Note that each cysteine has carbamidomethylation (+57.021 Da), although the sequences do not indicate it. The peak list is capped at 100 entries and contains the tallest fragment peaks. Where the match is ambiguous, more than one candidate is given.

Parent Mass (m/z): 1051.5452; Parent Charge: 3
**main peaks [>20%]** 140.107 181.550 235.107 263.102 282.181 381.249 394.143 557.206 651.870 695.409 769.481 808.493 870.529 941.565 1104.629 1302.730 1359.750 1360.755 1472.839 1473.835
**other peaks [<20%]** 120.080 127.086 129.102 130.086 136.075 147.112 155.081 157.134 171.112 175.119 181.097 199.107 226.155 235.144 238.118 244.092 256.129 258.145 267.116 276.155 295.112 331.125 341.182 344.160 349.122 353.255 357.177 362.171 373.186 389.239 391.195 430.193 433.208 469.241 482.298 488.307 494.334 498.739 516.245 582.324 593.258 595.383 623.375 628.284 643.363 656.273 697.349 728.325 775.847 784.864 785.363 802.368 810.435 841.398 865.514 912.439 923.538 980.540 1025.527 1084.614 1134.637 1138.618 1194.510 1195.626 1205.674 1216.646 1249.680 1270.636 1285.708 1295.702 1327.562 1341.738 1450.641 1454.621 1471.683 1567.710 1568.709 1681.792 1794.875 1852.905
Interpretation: DFMYVSQDPKDQLLLGPTYATPK[+56.0262]VLEK
Conf.: very likely, 90%
PTMs: propionylation on K23
Molecular formula: C145H226N32O44S
Mass error: -0.4 ppm
Bonds covered: 18 of 26
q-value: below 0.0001
Organism: Homo sapiens
Neutral mass: 3151.614 Da
Order taken from the database: D1-F2, S6-Q12, P22-K23
Peak labels:
147.112 y1
276.155 y2
389.239 y3
488.307 y4
769.481 y6
870.529 y7
941.565 y8
1104.629 y9
1205.674 y10
1302.730 y11
651.870 y11^2
1359.750 y12
1472.839 y13
263.102 b2
394.143 b3
557.206 b4
656.273 b5
1454.621 b12
1567.710 b13
129.102 y1-H2O
130.086 y1-NH3
258.145 y2-H2O
1285.708 y11-NH3
1341.738 y12-H2O
1194.510 b10-NH3
775.847 b13-NH3^2
235.107 a2
628.284 a5
127.086 int GP-CO
155.081 int GP
171.112 int LG
181.097 int PT-H2O
199.107 int PT
226.155 int PK
238.118 int GPT-H2O
244.092 int QD
256.129 int GPT
267.116 int MY-CO
282.181 int PK[+56.0262]
295.112 int MY
331.125 int SQD
341.182 int DPK
344.160 int PTY-H2O
357.177 int DQL
362.171 int PTY
381.249 int PK[+56.0262]V
430.193 int VSQD
433.208 int PTYA
469.241 int QDPK
482.298 int TPK[+56.0262]V
494.334 int PK[+56.0262]VL
582.324 int PKDQL
623.375 int PK[+56.0262]VLE
695.409 int PKDQLL
120.080 immonium F
136.075 immonium Y
1360.755 y12 isotope
1473.835 y13 isotope
1568.709 b13 isotope

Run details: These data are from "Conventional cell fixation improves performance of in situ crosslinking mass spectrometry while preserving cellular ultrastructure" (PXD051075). The study's record names Escherichia coli and Homo sapiens. Recorded for this sample: strain: A549; material: cells; treatment: 4% formaldehyde fixation; dose: 1 mM labeling reagent; time: 30 min labeling; medium: Ham's F-12K with 10% FBS. Proteolytic enzyme: trypsin. The fragmentation method was HCD, and the measurements were made on Orbitrap Eclipse.